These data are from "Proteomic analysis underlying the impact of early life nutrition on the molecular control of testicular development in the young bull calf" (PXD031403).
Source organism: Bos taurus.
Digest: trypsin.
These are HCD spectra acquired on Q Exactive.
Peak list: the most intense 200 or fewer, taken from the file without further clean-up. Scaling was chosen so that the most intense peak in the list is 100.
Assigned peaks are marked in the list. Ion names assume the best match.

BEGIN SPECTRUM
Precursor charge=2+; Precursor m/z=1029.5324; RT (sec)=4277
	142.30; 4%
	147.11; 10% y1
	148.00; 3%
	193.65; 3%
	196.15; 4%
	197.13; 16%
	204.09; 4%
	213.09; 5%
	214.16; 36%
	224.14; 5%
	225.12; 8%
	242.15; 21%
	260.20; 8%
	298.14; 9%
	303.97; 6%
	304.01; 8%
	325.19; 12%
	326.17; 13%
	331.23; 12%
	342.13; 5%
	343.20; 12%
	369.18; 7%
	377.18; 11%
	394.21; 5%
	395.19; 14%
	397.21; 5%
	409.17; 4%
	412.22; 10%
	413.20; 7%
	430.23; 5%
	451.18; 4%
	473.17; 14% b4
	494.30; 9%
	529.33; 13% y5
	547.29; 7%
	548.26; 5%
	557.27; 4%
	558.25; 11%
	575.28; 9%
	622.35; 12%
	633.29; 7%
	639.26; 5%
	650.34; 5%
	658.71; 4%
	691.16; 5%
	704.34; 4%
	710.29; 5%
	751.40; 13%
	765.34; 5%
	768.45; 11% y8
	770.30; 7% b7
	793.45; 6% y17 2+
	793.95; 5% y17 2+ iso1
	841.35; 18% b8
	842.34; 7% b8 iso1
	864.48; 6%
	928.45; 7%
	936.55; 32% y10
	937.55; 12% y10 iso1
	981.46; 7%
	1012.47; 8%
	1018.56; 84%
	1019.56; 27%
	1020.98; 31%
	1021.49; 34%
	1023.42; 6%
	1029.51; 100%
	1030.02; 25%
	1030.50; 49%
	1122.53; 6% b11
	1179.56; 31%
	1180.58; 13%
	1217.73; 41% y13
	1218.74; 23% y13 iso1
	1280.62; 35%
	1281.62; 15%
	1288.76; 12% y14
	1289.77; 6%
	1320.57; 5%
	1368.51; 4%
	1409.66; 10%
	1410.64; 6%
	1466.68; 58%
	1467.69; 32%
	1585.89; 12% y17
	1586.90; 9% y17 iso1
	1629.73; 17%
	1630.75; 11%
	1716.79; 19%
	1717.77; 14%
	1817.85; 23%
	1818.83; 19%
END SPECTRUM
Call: MPDEPAEAPALPAPAAPVVSK (prob. 0.90)
Chemical formula: C92H148N22O29S
Calculated monoisotopic mass: 2057.0503 Da
Error: -0.0 ppm
Share of listed intensity explained: 18%
Cleavages seen: 7 of 20
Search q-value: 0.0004
Protein match: Bromodomain-containing protein 2 (BRD3, F1MMU3)
Location: 415-435